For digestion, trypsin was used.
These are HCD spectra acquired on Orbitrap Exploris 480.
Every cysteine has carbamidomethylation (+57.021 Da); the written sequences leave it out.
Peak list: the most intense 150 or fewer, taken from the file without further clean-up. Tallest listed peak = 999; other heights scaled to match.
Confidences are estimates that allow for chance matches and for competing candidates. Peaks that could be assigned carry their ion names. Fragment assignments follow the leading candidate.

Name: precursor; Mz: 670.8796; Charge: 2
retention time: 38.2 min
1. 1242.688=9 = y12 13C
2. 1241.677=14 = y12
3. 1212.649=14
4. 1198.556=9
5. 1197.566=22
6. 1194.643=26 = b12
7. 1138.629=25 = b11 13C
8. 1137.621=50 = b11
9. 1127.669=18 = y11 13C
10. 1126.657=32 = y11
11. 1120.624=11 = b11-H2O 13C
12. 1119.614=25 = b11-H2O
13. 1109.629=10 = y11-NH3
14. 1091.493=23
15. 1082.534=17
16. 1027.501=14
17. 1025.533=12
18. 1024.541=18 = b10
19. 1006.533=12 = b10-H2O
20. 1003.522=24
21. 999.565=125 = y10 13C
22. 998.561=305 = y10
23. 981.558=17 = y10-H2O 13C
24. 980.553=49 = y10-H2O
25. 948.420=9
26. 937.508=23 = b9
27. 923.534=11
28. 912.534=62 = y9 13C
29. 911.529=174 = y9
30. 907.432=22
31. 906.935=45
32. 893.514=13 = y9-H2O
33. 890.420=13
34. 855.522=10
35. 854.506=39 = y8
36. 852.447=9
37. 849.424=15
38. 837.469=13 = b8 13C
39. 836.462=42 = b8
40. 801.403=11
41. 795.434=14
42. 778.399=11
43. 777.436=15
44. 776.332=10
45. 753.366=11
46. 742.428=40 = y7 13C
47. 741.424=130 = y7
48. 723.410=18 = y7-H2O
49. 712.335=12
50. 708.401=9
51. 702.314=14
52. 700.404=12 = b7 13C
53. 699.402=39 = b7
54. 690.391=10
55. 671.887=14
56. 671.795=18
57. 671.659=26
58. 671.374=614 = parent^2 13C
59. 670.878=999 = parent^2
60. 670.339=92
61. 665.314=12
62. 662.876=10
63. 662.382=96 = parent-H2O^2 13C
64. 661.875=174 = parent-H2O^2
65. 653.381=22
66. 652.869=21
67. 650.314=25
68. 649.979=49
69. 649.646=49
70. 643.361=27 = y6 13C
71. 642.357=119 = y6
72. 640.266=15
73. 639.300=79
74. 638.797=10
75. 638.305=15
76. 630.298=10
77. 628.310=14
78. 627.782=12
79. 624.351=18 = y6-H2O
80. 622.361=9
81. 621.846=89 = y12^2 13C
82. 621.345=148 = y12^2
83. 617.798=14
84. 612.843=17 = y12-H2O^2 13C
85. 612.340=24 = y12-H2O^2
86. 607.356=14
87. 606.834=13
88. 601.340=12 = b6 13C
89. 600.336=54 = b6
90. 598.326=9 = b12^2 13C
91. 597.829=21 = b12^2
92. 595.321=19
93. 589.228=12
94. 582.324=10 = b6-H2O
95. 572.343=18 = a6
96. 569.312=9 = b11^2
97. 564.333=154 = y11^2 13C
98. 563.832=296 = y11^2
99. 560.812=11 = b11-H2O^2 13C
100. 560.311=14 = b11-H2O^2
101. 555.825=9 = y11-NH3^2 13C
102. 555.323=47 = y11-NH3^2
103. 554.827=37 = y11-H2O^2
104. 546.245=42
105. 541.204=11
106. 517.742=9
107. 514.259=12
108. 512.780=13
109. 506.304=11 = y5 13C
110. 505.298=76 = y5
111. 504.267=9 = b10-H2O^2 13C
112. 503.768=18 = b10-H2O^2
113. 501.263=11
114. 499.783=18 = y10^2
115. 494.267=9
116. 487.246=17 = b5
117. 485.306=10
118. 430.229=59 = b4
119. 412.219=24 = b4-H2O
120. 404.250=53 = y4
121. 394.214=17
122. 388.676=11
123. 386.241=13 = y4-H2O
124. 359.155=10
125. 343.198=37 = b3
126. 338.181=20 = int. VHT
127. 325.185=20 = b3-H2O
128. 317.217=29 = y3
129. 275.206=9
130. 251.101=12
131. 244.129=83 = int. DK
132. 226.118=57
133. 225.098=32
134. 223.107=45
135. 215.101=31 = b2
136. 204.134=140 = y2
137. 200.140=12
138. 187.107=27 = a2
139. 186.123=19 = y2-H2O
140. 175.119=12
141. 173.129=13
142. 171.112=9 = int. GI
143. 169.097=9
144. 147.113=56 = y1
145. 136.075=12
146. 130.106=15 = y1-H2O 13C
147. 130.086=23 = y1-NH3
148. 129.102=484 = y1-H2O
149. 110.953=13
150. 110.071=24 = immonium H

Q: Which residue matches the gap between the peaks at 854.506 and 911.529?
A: Gap 57.023: glycine (G), residue mass 57.021.

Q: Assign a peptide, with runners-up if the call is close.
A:
  VDKSGIVHTSIGK	near certain, 99%
Another precursor seems to contribute: SYGGSHIVM(+15.99)SCK, 2+, precursor 671.30. Ions: 251.101 is b2, 702.314 is b7, 753.366 is y6, 890.420 is y7, 948.420 is b9, 1091.493 is y10